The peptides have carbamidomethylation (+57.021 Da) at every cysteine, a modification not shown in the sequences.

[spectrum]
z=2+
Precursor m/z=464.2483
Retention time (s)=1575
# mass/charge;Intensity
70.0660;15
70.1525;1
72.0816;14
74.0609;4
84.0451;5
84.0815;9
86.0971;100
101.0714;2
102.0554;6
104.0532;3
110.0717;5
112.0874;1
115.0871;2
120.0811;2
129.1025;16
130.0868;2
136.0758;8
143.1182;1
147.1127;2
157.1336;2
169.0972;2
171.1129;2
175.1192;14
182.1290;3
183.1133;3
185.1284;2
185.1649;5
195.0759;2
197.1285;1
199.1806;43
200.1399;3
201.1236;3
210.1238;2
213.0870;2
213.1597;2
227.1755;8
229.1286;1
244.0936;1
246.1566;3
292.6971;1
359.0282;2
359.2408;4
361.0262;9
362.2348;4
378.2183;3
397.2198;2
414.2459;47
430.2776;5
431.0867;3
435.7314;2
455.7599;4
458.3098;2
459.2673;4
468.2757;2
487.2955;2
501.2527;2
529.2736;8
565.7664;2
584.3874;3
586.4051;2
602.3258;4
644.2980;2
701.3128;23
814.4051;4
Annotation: 70.0660 (Imm-P), 86.0971 (Imm-L/I), 112.0874 (Imm-R-17), 143.1182 (internal-LG-28), 169.0972 (internal-PA), 171.1129 (internal-LG), 175.1192 (y1), 199.1806 (a2), 213.0870 (internal-DP), 227.1755 (b2), 229.1286 (y2-17), 246.1566 (y2), 397.2198 (y4-17), 414.2459 (y4), 529.2736 (y5), 644.2980 (y6), 814.4051 (y8)
Best match: LLGDDPAAR
Reliability: 0.99
Lower-ranked matches: none close
Molecular formula: C39H66N12O14; Calculated mass: 926.4821 Da; Error: -0.1 ppm; Explained intensity: 57%; Measured neutral mass: 926.482 Da; Order taken from the database: P6-A7

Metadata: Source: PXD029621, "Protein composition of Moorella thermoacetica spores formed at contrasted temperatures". organism=Moorella thermoacetica ATCC 39073. Spores lysed by bead beating, proteins given a short SDS-PAGE migration and in-gel trypsin digestion; nanoLC C18 75-min gradient on a Q Exactive Plus, data-dependent HCD, label-free spectral counting. Proteins were proteolysed with trypsin. Measured on Exactive Plus (HCD).